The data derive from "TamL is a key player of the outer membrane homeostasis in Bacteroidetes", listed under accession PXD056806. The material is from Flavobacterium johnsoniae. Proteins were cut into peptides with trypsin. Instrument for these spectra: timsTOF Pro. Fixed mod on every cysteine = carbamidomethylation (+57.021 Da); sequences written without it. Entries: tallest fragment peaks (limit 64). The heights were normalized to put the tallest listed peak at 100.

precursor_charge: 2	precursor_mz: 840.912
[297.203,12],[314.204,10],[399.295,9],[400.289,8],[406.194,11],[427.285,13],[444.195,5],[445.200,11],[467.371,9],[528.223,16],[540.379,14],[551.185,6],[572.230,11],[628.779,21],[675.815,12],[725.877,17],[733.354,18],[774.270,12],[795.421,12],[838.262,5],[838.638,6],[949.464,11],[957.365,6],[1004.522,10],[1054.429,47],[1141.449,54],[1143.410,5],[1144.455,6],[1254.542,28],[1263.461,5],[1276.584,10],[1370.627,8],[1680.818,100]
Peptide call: LSIIISPSCEHCHK (highly likely, 90%)
Modified residues: only the fixed ones | Formula: C71H117N21O22S2 | Matched intensity: 54% | Bonds covered: 6 of 13 | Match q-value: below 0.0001 | Precursor neutral mass: 1679.809 Da | Residues the ladder does not order: L1-I3, S8-H11, C12-K14
Peak identities:
y3 +CHK: 444.195
y7: 957.365
y8 +P: 1054.429
y9 +S: 1141.449
y10 +I: 1254.542
b3 +LSI: 314.204
b4 +I: 427.285
b5 +I: 540.379
a4: 399.295
prec: 1680.818